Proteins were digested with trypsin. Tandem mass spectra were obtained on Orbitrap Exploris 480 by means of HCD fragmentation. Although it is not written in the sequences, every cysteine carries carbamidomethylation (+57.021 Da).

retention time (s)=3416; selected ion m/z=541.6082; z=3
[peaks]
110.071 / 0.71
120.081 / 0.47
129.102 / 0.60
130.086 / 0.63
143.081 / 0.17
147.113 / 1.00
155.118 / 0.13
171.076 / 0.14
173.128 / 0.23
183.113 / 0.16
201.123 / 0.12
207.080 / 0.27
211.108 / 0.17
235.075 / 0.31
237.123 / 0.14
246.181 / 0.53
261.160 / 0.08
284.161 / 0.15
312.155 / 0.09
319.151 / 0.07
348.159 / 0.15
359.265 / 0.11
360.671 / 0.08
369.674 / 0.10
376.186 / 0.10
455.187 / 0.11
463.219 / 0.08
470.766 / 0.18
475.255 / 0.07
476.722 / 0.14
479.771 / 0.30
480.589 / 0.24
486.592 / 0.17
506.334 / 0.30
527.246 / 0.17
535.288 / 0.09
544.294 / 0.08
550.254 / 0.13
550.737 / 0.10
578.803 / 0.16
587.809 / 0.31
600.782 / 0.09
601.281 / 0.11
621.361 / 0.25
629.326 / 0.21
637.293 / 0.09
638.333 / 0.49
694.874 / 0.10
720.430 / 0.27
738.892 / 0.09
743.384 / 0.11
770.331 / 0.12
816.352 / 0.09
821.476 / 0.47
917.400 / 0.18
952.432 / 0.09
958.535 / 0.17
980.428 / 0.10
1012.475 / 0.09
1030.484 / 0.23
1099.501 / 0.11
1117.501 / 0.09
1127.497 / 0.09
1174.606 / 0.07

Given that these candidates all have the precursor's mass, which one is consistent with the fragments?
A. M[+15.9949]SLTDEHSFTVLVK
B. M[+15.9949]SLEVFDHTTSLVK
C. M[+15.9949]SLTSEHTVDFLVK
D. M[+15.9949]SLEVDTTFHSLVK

Option C, M[+15.9949]SLTSEHTVDFLVK. In terms of matched b and y ions, the counts are 9 for A, 7 for B, 16 for C and 7 for D.

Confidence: confident
Peaks accounted for: 110.071: imm. H, 120.081: imm. F, 129.102: y1-18, 130.086: y1-17, 147.113: y1, 171.076: b2-64, 173.128: internal-SL-28, 183.113: internal-SL-18, 201.123: internal-SL, 207.080: a2, 235.075: b2, 246.181: y2, 261.160: internal-FL, 284.161: b3-64, 348.159: b3, 359.265: y3, 376.186: internal-DFL, 455.187: internal-TSEH, 463.219: internal-TVDF, 470.766: y8-18^2+, 475.255: internal-VDFL, 479.771: y8^2+, 506.334: y4, 535.288: y9-18^2+, 544.294: y9^2+, 578.803: y10-18^2+, 587.809: y10^2+, 601.281: b6-64, 621.361: y5, 629.326: y11-18^2+, 638.333: y11^2+, 694.874: y12^2+, 720.430: y6, 821.476: y7, 958.535: y8, 1174.606: y10